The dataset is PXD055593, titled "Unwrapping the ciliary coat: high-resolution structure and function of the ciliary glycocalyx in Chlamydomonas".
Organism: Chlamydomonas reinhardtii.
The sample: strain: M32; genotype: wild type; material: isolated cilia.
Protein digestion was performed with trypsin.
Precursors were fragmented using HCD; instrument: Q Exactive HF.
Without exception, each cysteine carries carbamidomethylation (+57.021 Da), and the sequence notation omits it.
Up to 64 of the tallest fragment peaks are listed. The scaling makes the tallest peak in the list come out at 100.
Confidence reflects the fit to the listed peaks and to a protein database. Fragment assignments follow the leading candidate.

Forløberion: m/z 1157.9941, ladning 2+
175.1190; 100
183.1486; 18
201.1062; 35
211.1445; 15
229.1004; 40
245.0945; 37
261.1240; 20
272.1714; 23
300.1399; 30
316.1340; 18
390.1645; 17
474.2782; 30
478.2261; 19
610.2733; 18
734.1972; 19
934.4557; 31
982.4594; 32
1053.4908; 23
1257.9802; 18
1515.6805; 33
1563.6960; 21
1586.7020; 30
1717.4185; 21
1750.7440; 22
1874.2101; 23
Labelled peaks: {"175.1190": "y1", "478.2261": "y4", "982.4594": "y8", "1053.4908": "y9", "1563.6960": "y13", "316.1340": "internal-PM(ox)A"}
Likeliest peptide: DSPM(ox)AYASYMEAPLYMTSDR, probability 80%; alternatively DSPMAYASYM(ox)EAPLYMTSDR, probability 10%
The fragments leave the site open.